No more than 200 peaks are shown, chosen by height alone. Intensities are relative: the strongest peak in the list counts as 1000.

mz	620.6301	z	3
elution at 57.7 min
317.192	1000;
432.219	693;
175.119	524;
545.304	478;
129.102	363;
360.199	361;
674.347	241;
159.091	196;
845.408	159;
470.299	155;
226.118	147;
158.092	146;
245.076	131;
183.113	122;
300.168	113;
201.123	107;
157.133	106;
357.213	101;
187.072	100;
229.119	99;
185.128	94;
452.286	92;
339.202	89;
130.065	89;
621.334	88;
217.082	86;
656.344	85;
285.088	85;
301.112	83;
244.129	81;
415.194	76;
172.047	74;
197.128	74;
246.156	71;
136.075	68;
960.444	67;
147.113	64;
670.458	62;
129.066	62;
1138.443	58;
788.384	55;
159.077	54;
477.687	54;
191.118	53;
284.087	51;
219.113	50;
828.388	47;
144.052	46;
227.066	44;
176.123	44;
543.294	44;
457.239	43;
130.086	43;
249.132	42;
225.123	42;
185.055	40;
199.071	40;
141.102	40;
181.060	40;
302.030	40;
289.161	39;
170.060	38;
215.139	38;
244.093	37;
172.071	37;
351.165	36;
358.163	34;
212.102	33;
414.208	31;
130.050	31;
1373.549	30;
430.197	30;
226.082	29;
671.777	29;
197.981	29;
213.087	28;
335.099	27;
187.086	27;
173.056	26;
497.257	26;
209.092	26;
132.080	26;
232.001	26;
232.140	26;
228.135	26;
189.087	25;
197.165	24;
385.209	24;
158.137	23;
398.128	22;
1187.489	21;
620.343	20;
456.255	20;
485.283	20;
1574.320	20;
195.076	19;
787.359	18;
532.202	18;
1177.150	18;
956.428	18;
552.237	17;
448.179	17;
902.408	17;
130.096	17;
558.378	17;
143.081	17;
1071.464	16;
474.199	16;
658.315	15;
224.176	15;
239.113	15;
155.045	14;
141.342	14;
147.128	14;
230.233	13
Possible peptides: {"IDKIWDEDGNELDAAR": "high"}
Molecular formula: C79H122N22O30; Calculated monoisotopic mass: 1858.8697 Da; Precursor error: -0.7 ppm; Intensity explained: 60%; Cleavages seen: 12 of 15; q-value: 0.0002; Source protein: Peptidase U32 family protein (BG04_1596, A0A0B6AL13); Protein's organism: Priestia megaterium; Neutral mass: 1858.868 Da; Order not fixed by the main ion series: I1-D2, W5-E7
Assignments: internal AA 143.08; y(1)-17 158.09; internal DA-28 159.08; imm(W) 159.09; internal GN 172.07; internal DG 173.06; y(1) 175.12; y(1) M+1 176.12; internal DA 187.07; a(2) 201.12; internal DE-28 217.08; internal NE-18 226.08; internal DE-18 227.07; b(2) 229.12; internal NE 244.09; internal DK 244.13; internal DE 245.08; y(2) 246.16; y(3)-17 300.17; internal GNE 301.11; y(3) 317.19; b(3)-18 339.20; b(3) 357.21; internal ELD 358.16; y(4)-18 414.21; y(4)-17 415.19; y(4) 432.22; b(4)-18 452.29; b(4) 470.30; internal DKIW 543.29; y(5) 545.30; y(6) 674.35; y(7) 788.38; y(8)-17 828.39; y(8) 845.41; y(9) 960.44; y(10)-18 1071.46; y(11)-17 1187.49; y(12)-17 1373.55

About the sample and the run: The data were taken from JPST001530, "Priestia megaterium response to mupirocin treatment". Sample source (organism): Priestia megaterium NBRC 15308 = ATCC 14581. Sample details: strain: NBRC 15308 (ATCC 14581). The digestion used trypsin. For these measurements the instrument was Q Exactive.